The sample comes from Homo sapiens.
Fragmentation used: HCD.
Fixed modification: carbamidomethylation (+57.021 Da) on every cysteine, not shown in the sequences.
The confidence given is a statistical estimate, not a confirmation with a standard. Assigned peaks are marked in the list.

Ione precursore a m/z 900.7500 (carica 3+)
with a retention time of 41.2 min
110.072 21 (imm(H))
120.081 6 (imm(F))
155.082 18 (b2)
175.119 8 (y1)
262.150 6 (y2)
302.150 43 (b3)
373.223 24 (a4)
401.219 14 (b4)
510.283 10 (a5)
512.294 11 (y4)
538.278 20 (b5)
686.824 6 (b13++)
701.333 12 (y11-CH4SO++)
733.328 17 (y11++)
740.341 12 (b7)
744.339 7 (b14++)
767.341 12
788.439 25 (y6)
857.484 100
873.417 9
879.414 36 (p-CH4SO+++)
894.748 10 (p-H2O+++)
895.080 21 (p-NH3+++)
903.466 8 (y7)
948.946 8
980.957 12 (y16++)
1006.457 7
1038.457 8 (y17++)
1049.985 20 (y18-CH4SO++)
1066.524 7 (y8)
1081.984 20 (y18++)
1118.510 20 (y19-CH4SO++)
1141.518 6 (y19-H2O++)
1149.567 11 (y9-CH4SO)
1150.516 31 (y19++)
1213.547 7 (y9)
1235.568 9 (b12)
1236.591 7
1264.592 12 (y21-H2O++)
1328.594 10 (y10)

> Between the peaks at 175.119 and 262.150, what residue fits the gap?
Peak-to-peak difference 87.031; matches serine (S), residue mass 87.032.

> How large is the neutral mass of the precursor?
M = (m/z − 1.00728) × 3 = 2699.228 Da.

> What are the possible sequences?
1. PGFVHSDGTISHHDM[Oxidation]YDYLHLSR, 99%

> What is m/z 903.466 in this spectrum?
That's y7 at m/z 903.466, in other words the last 7 residues (DYLHLSR), charge 1+.

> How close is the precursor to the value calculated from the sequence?
The deviation from the calculated m/z of 900.7468 is +3.5 ppm.

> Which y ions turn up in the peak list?
y1, y2, y4, y6, y7, y8, y9, y10, y11, y16, y17, y18 and y19.